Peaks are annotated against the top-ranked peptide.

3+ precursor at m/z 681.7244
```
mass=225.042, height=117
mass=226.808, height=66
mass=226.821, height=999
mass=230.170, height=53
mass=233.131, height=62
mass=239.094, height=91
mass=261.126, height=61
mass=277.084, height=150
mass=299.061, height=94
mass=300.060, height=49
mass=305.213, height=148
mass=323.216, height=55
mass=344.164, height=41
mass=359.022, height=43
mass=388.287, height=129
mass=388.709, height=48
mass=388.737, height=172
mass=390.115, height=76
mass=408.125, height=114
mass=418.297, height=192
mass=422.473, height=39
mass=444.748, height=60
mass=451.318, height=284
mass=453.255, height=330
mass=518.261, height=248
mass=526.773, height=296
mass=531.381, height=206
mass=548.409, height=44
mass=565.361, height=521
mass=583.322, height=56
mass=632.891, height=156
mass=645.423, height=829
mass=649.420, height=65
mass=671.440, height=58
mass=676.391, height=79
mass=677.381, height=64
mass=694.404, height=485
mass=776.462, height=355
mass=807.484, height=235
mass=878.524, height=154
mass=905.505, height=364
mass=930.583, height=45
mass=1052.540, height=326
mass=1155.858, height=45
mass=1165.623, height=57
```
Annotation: 233.131 int. M(ox)L-CO, 261.126 int. M(ox)L, 277.084 int. EM(ox), 305.213 tag ion, 390.115 int. MEM(ox)-H2O, 408.125 int. MEM(ox), 418.297 b1, 451.318 y1, 531.381 b2, 565.361 y2, 645.423 b3, 676.391 y3-H2O, 677.381 y3-NH3, 694.404 y3, 776.462 b4, 807.484 y4, 878.524 y5, 905.505 b5, 1052.540 b6, 1165.623 b7
Plausible peptides: {"(tmtpro)-LLNMEM(ox)LAIENK(tmtpro)": "fairly confident, 90%"}
Mods: a TMTpro tag on the N-terminus, oxidation on M6 and a TMTpro tag on K12 | Theoretical neutral mass: 2042.1401 Da | Bond coverage: 11 of 11 | From protein: Uncharacterized protein (Bd2227, Q6MKZ9) | Stretches of unproven order: none

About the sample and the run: Proteins were cut into peptides with trypsin. These spectra were measured on Orbitrap Fusion Lumos.